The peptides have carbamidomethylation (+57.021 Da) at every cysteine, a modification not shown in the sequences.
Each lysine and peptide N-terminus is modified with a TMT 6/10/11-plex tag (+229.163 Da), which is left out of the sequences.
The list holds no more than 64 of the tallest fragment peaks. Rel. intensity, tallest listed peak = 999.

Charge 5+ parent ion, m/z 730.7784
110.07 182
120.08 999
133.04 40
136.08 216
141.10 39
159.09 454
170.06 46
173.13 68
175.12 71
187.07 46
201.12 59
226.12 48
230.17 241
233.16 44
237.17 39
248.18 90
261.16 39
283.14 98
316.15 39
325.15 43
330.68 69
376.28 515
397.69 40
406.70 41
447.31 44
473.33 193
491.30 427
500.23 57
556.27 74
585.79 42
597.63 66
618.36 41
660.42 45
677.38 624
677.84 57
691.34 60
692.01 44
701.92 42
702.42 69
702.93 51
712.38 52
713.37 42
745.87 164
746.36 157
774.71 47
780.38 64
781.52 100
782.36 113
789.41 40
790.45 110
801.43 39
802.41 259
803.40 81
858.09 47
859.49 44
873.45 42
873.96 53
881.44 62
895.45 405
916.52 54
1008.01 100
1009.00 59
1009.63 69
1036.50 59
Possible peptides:
* DGWHSWLIEHLWPQGPSTVDAAFLWDK (0.90)
Modified residues: only the fixed ones | Monoisotopic mass: 3648.8560 Da | Intensity explained: 67% | Bond coverage: 10 of 26 | Protein match: Hemopexin (HPX, A0A452DI25) | Location: 283-309 | Protein's organism: Bos taurus | Neutral mass: 3648.856 Da
What each peak is: 376.28 y1; 491.30 y2; 677.38 y3; 406.70 b5²⁺; 745.87 b10²⁺; 802.41 b11²⁺; 895.45 b12²⁺; 1008.01 b14²⁺; 691.34 b15³⁺; 881.44 b21³⁺; 330.68 y3-NH3²⁺; 873.45 y14-H2O²⁺; 873.96 y14-NH3²⁺; 397.69 b5-H2O²⁺; 173.13 int(TV-CO); 187.07 int(DA); 201.12 int(TV); 226.12 int(PQ); 233.16 int(FL-CO); 261.16 int(FL); 283.14 int(PQG); 316.15 int(TVD); 500.23 int(PSTVD); 110.07 imm. H; 120.08 imm. F; 159.09 imm. W; 230.17 intact tag

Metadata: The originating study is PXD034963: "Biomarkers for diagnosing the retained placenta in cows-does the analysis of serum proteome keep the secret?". Taxonomy: Bos taurus. Experimental condition: material: serum; time: 12-24 h after calving; mixed groups: retained placenta and physiologic puerperium samples plus pooled internal standard. The digestion used trypsin. The mass spectrometer was Q Exactive.